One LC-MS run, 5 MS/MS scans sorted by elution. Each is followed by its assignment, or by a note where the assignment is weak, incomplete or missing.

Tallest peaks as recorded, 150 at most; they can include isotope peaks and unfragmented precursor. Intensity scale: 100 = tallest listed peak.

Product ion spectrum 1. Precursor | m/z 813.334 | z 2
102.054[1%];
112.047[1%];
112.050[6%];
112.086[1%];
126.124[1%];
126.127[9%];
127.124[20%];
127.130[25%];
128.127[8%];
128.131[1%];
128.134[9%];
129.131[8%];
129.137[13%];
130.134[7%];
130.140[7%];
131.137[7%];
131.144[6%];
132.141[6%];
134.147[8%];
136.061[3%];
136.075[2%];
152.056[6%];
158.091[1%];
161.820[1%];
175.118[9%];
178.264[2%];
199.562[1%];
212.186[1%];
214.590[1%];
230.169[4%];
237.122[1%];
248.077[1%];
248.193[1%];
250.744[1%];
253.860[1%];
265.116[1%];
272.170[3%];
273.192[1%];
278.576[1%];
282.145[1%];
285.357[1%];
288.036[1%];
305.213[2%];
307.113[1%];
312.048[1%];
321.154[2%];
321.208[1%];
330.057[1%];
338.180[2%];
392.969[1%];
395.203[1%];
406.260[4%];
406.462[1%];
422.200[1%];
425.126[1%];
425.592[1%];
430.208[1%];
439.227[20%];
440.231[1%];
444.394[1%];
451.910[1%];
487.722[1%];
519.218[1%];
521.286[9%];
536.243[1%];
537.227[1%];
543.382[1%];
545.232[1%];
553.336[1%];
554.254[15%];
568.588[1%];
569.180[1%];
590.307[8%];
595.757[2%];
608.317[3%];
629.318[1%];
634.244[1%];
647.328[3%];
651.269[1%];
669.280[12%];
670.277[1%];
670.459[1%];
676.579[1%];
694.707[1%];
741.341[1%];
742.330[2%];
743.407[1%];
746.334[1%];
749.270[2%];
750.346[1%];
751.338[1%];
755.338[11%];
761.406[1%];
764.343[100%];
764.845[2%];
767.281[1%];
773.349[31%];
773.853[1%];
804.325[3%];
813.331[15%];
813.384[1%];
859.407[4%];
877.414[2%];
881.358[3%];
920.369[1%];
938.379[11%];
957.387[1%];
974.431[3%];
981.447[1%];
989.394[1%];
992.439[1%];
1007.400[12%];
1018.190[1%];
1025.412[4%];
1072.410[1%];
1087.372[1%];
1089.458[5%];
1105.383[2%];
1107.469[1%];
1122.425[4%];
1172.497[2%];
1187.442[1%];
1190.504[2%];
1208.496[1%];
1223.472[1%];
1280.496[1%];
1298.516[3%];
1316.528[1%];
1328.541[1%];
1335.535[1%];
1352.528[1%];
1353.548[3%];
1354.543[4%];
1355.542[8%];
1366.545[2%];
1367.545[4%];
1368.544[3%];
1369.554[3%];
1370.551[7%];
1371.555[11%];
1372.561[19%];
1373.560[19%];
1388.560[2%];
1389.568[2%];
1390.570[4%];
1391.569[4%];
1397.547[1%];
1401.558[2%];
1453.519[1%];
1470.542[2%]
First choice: (tmtpro)-TDS(ph)GPDDDTYR, probability 0.98
What each peak is: 175.118 is y1 | 338.180 is y2 | 439.227 is y3 | 554.254 is y4 | 669.280 is y5 | 881.358 is y7 | 938.379 is y8 | 1105.383 is y9 | 406.260 is b1 | 521.286 is b2 | 957.387 is b6 | 1072.410 is b7 | 1187.442 is b8 | 158.091 is y1-NH3 | 321.154 is y2-NH3 | 422.200 is y3-NH3 | 536.243 is y4-H2O | 537.227 is y4-NH3 | 651.269 is y5-H2O | 767.281 is y6-NH3 | 920.369 is y8-H2O | 1007.400 is y9-H3PO4 | 1087.372 is y9-H2O | 1122.425 is y10-H3PO4 | 590.307 is b3-H3PO4 | 647.328 is b4-H3PO4 | 859.407 is b6-H3PO4 | 974.431 is b7-H3PO4 | 1089.458 is b8-H3PO4 | 1190.504 is b9-H3PO4 | 764.343 is prec-H3PO4++ | 804.325 is prec-H2O++ | 813.331 is prec++ | 237.122 is int TY-CO | 265.116 is int TY | 112.086 is Imm-R-NH3 | 136.075 is Imm-Y | 305.213 is tag ion | 126.124 is reporter ion | 126.127 is reporter ion | 127.124 is reporter ion | 127.130 is reporter ion | 128.127 is reporter ion | 128.131 is reporter ion | 128.134 is reporter ion | 129.131 is reporter ion | 129.137 is reporter ion | 130.134 is reporter ion | 130.140 is reporter ion | 131.137 is reporter ion | 131.144 is reporter ion | 132.141 is reporter ion | 134.147 is reporter ion | 440.231 is y3 isotope | 670.277 is y5 isotope | 764.845 is prec-H3PO4++ isotope

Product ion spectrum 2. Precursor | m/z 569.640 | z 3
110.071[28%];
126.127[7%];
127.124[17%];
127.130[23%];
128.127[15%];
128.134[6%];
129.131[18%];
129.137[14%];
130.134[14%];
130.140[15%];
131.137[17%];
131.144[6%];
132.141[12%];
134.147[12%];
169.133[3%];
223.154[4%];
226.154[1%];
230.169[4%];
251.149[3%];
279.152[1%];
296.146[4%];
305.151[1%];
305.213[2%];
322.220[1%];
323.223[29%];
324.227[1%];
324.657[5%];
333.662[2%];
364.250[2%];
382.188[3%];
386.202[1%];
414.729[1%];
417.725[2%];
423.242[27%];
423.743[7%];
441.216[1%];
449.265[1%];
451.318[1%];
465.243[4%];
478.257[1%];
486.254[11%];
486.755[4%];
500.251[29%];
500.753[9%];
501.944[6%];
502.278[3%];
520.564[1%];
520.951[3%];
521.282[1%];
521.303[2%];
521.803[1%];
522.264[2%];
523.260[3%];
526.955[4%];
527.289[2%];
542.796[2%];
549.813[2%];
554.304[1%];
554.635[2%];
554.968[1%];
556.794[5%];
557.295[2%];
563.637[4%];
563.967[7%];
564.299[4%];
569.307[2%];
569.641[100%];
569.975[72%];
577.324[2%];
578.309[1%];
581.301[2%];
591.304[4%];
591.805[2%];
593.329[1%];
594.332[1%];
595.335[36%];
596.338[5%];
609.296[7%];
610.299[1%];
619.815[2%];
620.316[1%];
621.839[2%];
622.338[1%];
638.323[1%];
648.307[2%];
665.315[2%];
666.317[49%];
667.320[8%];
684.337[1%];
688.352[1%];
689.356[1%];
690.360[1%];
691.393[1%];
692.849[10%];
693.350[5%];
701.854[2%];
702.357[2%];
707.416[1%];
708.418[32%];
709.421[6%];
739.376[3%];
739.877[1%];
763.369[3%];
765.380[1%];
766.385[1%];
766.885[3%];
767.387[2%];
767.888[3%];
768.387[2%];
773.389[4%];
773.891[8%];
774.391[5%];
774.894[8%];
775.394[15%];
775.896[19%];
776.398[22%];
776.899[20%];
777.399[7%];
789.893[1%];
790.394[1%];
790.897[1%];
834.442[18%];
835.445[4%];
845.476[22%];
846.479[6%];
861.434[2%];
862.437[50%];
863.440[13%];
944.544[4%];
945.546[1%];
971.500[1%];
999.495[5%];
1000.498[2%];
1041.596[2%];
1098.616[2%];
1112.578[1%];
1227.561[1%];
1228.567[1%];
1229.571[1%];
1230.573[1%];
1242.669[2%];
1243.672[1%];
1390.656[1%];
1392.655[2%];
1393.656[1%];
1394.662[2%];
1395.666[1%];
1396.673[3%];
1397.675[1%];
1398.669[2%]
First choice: no peptide assigned

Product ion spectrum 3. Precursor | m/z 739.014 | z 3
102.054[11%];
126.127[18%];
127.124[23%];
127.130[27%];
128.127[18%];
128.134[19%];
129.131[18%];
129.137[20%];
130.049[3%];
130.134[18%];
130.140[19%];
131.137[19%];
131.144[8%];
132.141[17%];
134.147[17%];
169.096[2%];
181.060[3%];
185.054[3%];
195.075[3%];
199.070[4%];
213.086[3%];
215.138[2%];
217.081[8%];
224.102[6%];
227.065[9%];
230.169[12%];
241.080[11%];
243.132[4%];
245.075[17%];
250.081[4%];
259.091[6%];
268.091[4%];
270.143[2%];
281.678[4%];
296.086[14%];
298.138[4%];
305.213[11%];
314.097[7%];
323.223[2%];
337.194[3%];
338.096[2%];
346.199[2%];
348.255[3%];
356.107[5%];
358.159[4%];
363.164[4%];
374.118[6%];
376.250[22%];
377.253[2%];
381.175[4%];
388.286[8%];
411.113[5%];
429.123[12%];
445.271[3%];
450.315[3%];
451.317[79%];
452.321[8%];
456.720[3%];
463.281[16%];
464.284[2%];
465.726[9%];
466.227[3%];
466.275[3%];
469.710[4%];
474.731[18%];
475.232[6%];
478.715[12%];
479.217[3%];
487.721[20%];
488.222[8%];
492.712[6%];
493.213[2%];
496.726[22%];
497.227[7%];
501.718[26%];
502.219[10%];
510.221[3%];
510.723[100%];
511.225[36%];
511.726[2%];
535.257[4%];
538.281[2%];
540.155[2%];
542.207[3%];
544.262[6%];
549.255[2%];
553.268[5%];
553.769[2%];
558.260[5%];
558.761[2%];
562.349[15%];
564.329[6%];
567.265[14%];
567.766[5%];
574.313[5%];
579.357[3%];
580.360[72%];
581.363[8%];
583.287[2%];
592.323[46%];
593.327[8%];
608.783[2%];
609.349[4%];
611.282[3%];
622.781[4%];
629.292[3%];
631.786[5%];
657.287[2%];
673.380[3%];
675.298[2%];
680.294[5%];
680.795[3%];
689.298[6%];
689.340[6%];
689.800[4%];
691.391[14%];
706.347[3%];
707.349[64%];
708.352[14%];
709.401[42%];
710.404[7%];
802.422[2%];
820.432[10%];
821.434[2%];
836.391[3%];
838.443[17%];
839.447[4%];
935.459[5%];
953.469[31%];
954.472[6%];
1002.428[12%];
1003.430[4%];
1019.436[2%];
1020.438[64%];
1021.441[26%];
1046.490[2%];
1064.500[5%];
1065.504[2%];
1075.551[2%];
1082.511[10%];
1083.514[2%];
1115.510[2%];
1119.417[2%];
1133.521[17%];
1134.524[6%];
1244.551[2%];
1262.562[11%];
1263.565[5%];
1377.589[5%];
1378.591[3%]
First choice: (tmtpro)-ASEDES(-h2o)DLEDEEEK(tmtpro), probability 0.80 / (tmtpro)-ASEDESD(-h2o)LEDEEEK(tmtpro), probability 0.10
The fragments leave the site open.
What each peak is, taking the likeliest candidate: 451.317 is y1 | 580.360 is y2 | 709.401 is y3 | 838.443 is y4 | 953.469 is y5 | 1082.511 is y6 | 376.250 is b1 | 463.281 is b2 | 592.323 is b3 | 707.349 is b4 | 836.391 is b5 | 1020.438 is b7 | 1133.521 is b8 | 1262.562 is b9 | 1377.589 is b10 | 562.349 is y2-H2O | 281.678 is y2-H2O++ | 691.391 is y3-H2O | 346.199 is y3-H2O++ | 820.432 is y4-H2O | 935.459 is y5-H2O | 1064.500 is y6-H2O | 445.271 is b2-H2O | 574.313 is b3-H2O | 689.340 is b4-H2O | 1002.428 is b7-H2O | 1115.510 is b8-H2O | 1244.551 is b9-H2O | 348.255 is a1 | 564.329 is a3 | 181.060 is int ES(-h2o)-H2O | 185.054 is int S(-h2o)D | 199.070 is int ES(-h2o) | 215.138 is int LE-CO | 217.081 is int SE | 227.065 is int ED-H2O | 241.080 is int EE-H2O | 243.132 is int LE | 245.075 is int ED | 259.091 is int EE | 296.086 is int DES(-h2o)-H2O | 298.138 is int S(-h2o)DL | 314.097 is int DES(-h2o) | 356.107 is int EDE-H2O | 358.159 is int DLE | 374.118 is int EDE | 429.123 is int DES(-h2o)D | 102.054 is Imm-E | 305.213 is tag ion | 126.127 is reporter ion | 127.124 is reporter ion | 127.130 is reporter ion | 128.127 is reporter ion | 128.134 is reporter ion | 129.131 is reporter ion | 129.137 is reporter ion | 130.134 is reporter ion | 130.140 is reporter ion | 131.137 is reporter ion | 131.144 is reporter ion | 132.141 is reporter ion | 134.147 is reporter ion | 377.253 is b1 isotope | 452.321 is y1 isotope | 464.284 is b2 isotope | 581.363 is y2 isotope | 593.327 is b3 isotope | 708.352 is b4 isotope | 710.404 is y3 isotope | 821.434 is y4-H2O isotope | 839.447 is y4 isotope | 954.472 is y5 isotope | 1003.430 is b7-H2O isotope | 1021.441 is b7 isotope | 1065.504 is y6-H2O isotope | 1083.514 is y6 isotope | 1134.524 is b8 isotope | 1263.565 is b9 isotope | 1378.591 is b10 isotope

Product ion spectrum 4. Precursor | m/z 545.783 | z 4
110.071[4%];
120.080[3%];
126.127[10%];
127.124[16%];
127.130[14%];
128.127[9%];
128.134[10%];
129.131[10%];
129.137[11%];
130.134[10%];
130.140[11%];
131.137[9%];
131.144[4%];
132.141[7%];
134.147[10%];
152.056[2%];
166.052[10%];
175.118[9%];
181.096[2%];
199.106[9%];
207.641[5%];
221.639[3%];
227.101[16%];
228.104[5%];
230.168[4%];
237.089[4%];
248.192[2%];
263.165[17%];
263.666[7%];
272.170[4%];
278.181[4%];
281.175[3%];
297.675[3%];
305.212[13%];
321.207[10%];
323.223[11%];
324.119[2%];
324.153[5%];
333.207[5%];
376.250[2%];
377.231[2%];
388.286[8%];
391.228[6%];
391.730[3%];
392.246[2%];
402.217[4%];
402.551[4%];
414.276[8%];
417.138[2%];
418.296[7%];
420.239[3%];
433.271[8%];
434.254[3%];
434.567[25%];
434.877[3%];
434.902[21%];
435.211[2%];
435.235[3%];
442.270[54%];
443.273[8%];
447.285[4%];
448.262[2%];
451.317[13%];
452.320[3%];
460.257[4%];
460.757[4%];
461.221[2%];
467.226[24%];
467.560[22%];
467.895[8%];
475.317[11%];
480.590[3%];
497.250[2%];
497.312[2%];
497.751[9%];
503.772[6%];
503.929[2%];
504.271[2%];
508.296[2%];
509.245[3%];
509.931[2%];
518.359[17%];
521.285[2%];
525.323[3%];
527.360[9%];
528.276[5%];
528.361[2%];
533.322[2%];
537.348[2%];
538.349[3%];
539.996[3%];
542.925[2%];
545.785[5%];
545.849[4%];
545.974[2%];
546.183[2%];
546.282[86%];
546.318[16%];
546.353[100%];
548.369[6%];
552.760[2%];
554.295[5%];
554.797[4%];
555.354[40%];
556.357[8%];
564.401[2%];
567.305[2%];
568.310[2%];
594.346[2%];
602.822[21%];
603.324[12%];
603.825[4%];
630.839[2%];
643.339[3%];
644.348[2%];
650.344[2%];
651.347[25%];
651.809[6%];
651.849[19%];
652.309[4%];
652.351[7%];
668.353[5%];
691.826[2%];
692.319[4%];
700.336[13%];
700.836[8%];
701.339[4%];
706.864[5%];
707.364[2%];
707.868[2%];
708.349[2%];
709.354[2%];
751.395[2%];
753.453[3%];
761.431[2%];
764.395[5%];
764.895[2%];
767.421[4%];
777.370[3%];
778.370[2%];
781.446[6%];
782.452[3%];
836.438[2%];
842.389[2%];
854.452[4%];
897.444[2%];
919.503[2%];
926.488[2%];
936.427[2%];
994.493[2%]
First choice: (tmtpro)-HIPEPPTSPLDS(ph)PRPR, probability 0.99
What each peak is: 175.118 is y1 | 272.170 is y2 | 525.323 is y4 | 263.165 is y4++ | 692.319 is y5 | 509.245 is y8++ | 552.760 is y9++ | 651.809 is y11++ | 434.877 is y11+++ | 700.336 is y12++ | 467.226 is y12+++ | 442.270 is b1 | 221.639 is b1++ | 555.354 is b2 | 278.181 is b2++ | 781.446 is b4 | 391.228 is b4++ | 630.839 is b9++ | 508.296 is y4-NH3 | 594.346 is y5-H3PO4 | 297.675 is y5-H3PO4++ | 919.503 is y8-H3PO4 | 460.257 is y8-H3PO4++ | 503.772 is y9-H3PO4++ | 554.295 is y10-H3PO4++ | 602.822 is y11-H3PO4++ | 651.347 is y12-H3PO4++ | 691.826 is y12-NH3++ | 764.395 is y14-H3PO4++ | 537.348 is b2-H2O | 994.493 is b15-H2O++ | 414.276 is a1 | 527.360 is a2 | 753.453 is a4 | 521.285 is prec-H3PO4++++ | 545.785 is prec++++ | 181.096 is int PT-H2O | 199.106 is int PT | 227.101 is int PE | 324.153 is int PEP | 110.071 is Imm-H | 305.212 is tag ion | 126.127 is reporter ion | 127.124 is reporter ion | 127.130 is reporter ion | 128.127 is reporter ion | 128.134 is reporter ion | 129.131 is reporter ion | 129.137 is reporter ion | 130.134 is reporter ion | 130.140 is reporter ion | 131.137 is reporter ion | 131.144 is reporter ion | 132.141 is reporter ion | 134.147 is reporter ion | 228.104 is int PE isotope | 263.666 is y4++ isotope | 391.730 is b4++ isotope | 435.211 is y11+++ isotope | 443.273 is b1 isotope | 460.757 is y8-H3PO4++ isotope | 467.560 is y12+++ isotope | 467.895 is y12+++ 2nd isotope | 504.271 is y9-H3PO4++ isotope | 528.361 is a2 isotope | 554.797 is y10-H3PO4++ isotope | 556.357 is b2 isotope | 603.324 is y11-H3PO4++ isotope | 603.825 is y11-H3PO4++ 2nd isotope | 651.849 is y12-H3PO4++ isotope | 652.309 is y11++ isotope | 652.351 is y12-H3PO4++ 2nd isotope | 700.836 is y12++ isotope | 701.339 is y12++ 2nd isotope | 764.895 is y14-H3PO4++ isotope | 782.452 is b4 isotope

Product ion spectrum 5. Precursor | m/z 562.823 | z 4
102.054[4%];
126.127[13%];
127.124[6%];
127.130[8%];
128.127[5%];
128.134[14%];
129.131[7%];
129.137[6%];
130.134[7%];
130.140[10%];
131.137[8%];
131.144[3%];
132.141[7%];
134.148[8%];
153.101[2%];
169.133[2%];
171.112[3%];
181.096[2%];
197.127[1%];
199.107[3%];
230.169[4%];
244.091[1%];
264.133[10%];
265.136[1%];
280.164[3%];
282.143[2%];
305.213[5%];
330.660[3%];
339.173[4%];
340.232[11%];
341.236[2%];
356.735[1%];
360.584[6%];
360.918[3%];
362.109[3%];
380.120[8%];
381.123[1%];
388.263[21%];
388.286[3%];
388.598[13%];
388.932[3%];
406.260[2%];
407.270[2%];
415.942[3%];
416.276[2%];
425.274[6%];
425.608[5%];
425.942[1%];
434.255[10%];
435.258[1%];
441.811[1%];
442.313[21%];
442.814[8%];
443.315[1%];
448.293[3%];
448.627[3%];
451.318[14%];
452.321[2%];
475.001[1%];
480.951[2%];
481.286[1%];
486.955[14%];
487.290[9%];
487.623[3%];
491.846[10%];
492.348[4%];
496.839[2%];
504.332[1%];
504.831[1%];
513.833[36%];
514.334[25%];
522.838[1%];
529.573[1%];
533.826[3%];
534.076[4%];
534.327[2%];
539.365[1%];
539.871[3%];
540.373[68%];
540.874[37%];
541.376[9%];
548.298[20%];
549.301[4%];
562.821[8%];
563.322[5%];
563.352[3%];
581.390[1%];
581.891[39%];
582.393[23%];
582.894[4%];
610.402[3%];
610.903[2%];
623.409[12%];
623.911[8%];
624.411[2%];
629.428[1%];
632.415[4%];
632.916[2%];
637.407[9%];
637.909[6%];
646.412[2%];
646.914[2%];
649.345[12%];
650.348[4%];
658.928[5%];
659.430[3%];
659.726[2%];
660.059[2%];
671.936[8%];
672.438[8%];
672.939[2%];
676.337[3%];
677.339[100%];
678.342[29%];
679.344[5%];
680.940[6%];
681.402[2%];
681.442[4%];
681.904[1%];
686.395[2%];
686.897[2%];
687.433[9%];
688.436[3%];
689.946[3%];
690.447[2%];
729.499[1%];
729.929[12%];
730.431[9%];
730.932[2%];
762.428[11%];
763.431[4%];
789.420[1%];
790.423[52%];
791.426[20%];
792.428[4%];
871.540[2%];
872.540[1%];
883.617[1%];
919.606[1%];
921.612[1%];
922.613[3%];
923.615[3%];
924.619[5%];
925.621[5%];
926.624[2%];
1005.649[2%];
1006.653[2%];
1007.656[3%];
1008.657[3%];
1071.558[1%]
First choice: (tmtpro)-ENELPTT(ph)PVK(tmtpro)K(tmtpro), probability 0.95
What each peak is: 451.318 is y1 | 883.617 is y2 | 442.313 is y2++ | 491.846 is y3++ | 540.373 is y4++ | 360.584 is y4+++ | 681.402 is y6++ | 729.929 is y7++ | 486.955 is y7+++ | 434.255 is b1 | 548.298 is b2 | 677.339 is b3 | 790.423 is b4 | 581.891 is y5-H3PO4++ | 632.415 is y6-H3PO4++ | 680.940 is y7-H3PO4++ | 1071.558 is b7-H3PO4 | 406.260 is a1 | 649.345 is a3 | 762.428 is a4 | 562.821 is prec++++ | 169.133 is int PV-CO | 171.112 is int PT-CO | 181.096 is int PT-H2O | 197.127 is int PV | 199.107 is int PT | 244.091 is int NE | 362.109 is int PTT(ph)-H2O | 380.120 is int PTT(ph) | 629.428 is int PVK(tmtpro) | 102.054 is Imm-E | 305.213 is tag ion | 126.127 is reporter ion | 127.124 is reporter ion | 127.130 is reporter ion | 128.127 is reporter ion | 128.134 is reporter ion | 129.131 is reporter ion | 129.137 is reporter ion | 130.134 is reporter ion | 130.140 is reporter ion | 131.137 is reporter ion | 131.144 is reporter ion | 132.141 is reporter ion | 134.148 is reporter ion | 360.918 is y4+++ isotope | 381.123 is int PTT(ph) isotope | 435.258 is b1 isotope | 442.814 is y2++ isotope | 443.315 is y2++ 2nd isotope | 452.321 is y1 isotope | 487.290 is y7+++ isotope | 487.623 is y7+++ 2nd isotope | 492.348 is y3++ isotope | 540.874 is y4++ isotope | 541.376 is y4++ 2nd isotope | 549.301 is b2 isotope | 582.393 is y5-H3PO4++ isotope | 582.894 is y5-H3PO4++ 2nd isotope | 632.916 is y6-H3PO4++ isotope | 650.348 is a3 isotope | 678.342 is b3 isotope | 679.344 is b3 2nd isotope | 681.442 is y7-H3PO4++ isotope | 681.904 is y6++ isotope | 730.431 is y7++ isotope | 730.932 is y7++ 2nd isotope | 763.431 is a4 isotope | 791.426 is b4 isotope | 792.428 is b4 2nd isotope

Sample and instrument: Sample details: fraction: 1. Protease used: trypsin. Ion dissociation was performed by HCD.